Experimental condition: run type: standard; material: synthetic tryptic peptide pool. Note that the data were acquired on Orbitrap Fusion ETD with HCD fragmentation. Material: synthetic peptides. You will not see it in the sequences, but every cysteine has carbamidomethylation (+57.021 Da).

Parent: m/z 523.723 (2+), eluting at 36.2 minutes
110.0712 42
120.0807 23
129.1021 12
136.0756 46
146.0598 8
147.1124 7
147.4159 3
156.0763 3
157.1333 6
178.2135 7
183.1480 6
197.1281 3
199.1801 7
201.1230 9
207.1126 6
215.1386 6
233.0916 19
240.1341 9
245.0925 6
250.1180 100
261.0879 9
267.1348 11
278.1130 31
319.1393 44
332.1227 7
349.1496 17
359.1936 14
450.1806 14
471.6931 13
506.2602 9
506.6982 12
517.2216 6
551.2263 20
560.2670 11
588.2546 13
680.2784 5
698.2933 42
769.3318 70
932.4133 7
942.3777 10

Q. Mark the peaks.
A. Imm-H (110.0712), Imm-F (120.0807), Imm-Y (136.0756), internal-TM (233.0916), a2 (250.1180), b2-NH3 (261.0879), b2 (278.1130), y2 (319.1393), b3-NH3 (332.1227), b3 (349.1496), y3 (450.1806), internal-FTMH (517.2216), y4 (551.2263), y5-H2O (680.2784), y5 (698.2933), y6 (769.3318)

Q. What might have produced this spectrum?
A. NYAFTMHY (99%)

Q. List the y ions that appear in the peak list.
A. y2, y3, y4, y5 and y6.

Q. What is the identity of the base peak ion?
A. You are looking at a2 at m/z 250.1180, which corresponds to the first 2 residues (NY), charge 1+, minus CO.